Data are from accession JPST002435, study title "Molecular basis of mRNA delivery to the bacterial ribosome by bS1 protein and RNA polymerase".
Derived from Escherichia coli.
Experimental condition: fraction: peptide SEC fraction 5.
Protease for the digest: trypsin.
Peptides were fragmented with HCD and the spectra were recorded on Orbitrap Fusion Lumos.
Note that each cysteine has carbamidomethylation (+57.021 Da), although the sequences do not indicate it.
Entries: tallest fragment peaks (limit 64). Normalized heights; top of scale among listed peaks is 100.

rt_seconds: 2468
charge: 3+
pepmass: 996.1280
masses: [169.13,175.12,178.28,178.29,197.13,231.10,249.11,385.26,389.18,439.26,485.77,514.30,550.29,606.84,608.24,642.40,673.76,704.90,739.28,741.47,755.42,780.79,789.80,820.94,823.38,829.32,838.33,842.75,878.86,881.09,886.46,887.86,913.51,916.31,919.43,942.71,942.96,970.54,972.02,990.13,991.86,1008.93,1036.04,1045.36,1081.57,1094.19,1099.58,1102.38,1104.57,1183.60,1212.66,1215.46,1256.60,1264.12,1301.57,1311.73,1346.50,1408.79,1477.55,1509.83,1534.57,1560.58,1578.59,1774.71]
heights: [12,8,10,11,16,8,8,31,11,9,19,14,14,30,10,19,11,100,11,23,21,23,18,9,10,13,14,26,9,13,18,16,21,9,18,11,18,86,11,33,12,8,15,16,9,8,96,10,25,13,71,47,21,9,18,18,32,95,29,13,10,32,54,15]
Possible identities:
#1 TEDDCGTHEGIMMTPVIEGGDVKEPLR (prob. 99%)
PTMs: only the fixed ones; Calculated mass: 2985.3518 Da; Backbone bonds with an ion: 21 of 26; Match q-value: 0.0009; Protein: DNA-directed RNA polymerase subunit beta' (rpoC, P0A8T8); Precursor neutral mass: 2985.362 Da; Order not fixed by the main ion series: T1-E2, D4-C5, G6-T7, G20-D21, P25-L26
Fragment ions:
  169.13 internal-PV-CO
  175.12 y1
  197.13 internal-PV
  231.10 b2
  385.26 y3
  439.26 internal-PVIE
  485.77 y9^2
  514.30 y4
  550.29 y10^2
  606.84 y11^2
  608.24 b11^2
  642.40 y5
  673.76 b12^2
  704.90 y13^2
  739.28 b13^2
  741.47 y6
  755.42 y14^2
  780.79 b14-H2O^2
  789.80 b14^2
  820.94 y15^2
  829.32 b15-H2O^2
  838.33 b15^2
  878.86 b16-H2O^2
  881.09 y24^3
  886.46 y16^2
  887.86 b16^2
  913.51 y8
  916.31 b8
  919.43 y25^3
  970.54 y9
  990.13 precursor-H2O^3
  1008.93 b18^2
  1036.04 y19^2
  1045.36 b9
  1081.57 y10-H2O
  1099.58 y10
  1102.38 b10
  1104.57 y20^2
  1183.60 y22^2
  1212.66 y11
  1215.46 b11
  1301.57 b24^2
  1311.73 y12
  1346.50 b12
  1408.79 y13
  1477.55 b13
  1509.83 y14
  1560.58 b14-H2O
  1578.59 b14
  1774.71 b16